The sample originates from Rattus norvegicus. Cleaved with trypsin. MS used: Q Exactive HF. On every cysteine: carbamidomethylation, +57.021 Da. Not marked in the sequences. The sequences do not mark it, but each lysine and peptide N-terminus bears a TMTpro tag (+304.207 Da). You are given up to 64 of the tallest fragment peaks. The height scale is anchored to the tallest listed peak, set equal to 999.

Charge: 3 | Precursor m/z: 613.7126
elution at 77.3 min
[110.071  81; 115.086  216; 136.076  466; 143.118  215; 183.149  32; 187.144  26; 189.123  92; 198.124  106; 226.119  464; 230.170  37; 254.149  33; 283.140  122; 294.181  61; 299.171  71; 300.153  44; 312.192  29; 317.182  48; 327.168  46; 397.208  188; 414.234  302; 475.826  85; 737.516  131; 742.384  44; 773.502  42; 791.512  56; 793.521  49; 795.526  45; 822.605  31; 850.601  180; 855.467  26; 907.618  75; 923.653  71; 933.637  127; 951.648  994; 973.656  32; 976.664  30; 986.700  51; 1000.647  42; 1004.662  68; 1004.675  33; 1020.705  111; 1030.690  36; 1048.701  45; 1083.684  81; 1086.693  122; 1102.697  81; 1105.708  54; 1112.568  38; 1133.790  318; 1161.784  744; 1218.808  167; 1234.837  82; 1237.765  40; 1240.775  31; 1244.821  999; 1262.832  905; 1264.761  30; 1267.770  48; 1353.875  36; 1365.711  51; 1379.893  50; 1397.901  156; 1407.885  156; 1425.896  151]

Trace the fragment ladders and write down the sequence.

Taking the precursor at m/z 613.7126 with its charge of 3+, we get a neutral mass of 1838.116 Da.

From a start of water plus a proton (19.018), the y ions read from the C-terminal end:
y2 189.123: +170.105 = a gap that could be A + V, or G + L/I
y3 317.182: +128.059 = Q
y4 414.234: +97.052 = P
From the last y ion up to MH+: 1424.89 = an unread stretch

The b series goes from the N-terminus, and its starting value is a proton (1.007):
b1 737.516: +736.509 = K(+304.21) with the terminal +304.21
b2 850.601: +113.085 = L/I
b3 951.648: +101.047 = T
b4 1048.701: +97.053 = P
b5 1161.784: +113.083 = L/I
b6 1262.832: +101.048 = T
b7 1425.896: +163.064 = Y

Partial sequence: KLTPLTYPQ[170.105]. Read L as L or I.

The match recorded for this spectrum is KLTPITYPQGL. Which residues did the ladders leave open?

GL accounts for the 170.105 gap (calc. 170.106).
The peptide's calculated mass is 1838.116 Da.

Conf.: 0.99
Peak labels:
m/z 136.076: imm. Y
m/z 189.123: y2
m/z 198.124: int PQ-CO
m/z 226.119: int PQ
m/z 283.140: int PQG
m/z 294.181: int LTP-H2O
m/z 299.171: y3-H2O
m/z 300.153: y3-NH3
m/z 312.192: int LTP
m/z 317.182: y3
m/z 397.208: y4-NH3
m/z 414.234: y4
m/z 737.516: b1
m/z 822.605: a2
m/z 850.601: b2
m/z 923.653: a3
m/z 933.637: b3-H2O
m/z 951.648: b3
m/z 1020.705: a4
m/z 1030.690: b4-H2O
m/z 1048.701: b4
m/z 1133.790: a5
m/z 1161.784: b5
m/z 1234.837: a6
m/z 1244.821: b6-H2O
m/z 1262.832: b6
m/z 1397.901: a7
m/z 1407.885: b7-H2O
m/z 1425.896: b7